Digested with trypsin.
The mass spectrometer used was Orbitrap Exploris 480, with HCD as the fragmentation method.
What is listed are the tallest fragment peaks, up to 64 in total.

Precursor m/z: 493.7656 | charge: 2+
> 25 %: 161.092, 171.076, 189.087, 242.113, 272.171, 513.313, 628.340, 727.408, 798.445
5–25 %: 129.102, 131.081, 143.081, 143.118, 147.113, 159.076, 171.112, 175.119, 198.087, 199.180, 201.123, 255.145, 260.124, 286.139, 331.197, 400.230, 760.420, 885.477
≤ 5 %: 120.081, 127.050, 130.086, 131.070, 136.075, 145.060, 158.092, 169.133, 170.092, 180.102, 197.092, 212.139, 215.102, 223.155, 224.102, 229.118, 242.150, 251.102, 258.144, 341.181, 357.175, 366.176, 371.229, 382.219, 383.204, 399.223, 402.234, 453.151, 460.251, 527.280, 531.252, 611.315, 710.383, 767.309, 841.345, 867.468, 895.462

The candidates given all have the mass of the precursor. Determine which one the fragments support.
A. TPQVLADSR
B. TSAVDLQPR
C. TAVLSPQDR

Answer B: TSAVDLQPR. Matching b and y ions: 2 for A, 10 for B and 2 for C.

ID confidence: confident
Peak identities:
ion	m/z
internal-SA-CO	131.081
internal-AV-CO	143.118
y1-NH3	158.092
internal-SA	159.076
a2	161.092
b2-H2O	171.076
internal-AV	171.112
y1	175.119
b2	189.087
internal-DL-CO	201.123
internal-VD	215.102
internal-DL	229.118
b3-H2O	242.113
internal-LQ	242.150
y2-NH3	255.145
internal-SAV	258.144
b3	260.124
y2	272.171
internal-AVD	286.139
b4-H2O	341.181
internal-DLQ	357.175
y3-H2O	382.219
y3-NH3	383.204
internal-AVDL	399.223
y3	400.230
y4	513.313
y5-NH3	611.315
y5	628.340
y6-NH3	710.383
y6	727.408
y7	798.445
y8-H2O	867.468
y8	885.477